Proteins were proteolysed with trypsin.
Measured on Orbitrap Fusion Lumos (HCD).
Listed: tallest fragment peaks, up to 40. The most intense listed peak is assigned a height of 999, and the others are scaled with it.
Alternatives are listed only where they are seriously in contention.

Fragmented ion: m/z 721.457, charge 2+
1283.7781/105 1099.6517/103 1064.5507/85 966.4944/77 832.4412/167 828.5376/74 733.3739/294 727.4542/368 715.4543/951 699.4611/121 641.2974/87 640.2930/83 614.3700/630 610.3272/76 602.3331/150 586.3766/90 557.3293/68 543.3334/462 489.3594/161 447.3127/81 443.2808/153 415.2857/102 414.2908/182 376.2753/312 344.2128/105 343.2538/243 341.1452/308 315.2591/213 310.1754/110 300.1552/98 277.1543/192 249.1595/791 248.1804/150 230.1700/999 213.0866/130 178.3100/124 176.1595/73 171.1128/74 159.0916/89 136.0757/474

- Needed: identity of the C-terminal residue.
  K, lysine.

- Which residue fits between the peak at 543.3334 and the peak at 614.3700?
  The separation is 71.0366, consistent with alanine (A) at residue mass 71.0371.

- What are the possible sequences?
  [+229.1629]-IAEAIPELK[+229.1629] (prob. 99%)

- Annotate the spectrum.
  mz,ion
230.1700,intact tag
315.2591,a1
343.2538,b1
376.2753,y1
414.2908,b2
489.3594,y2
543.3334,b3
586.3766,a4
614.3700,b4
699.4611,a5
715.4543,y4
727.4542,b5
828.5376,y5
1099.6517,y8

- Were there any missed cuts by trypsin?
  Missed sites: 0.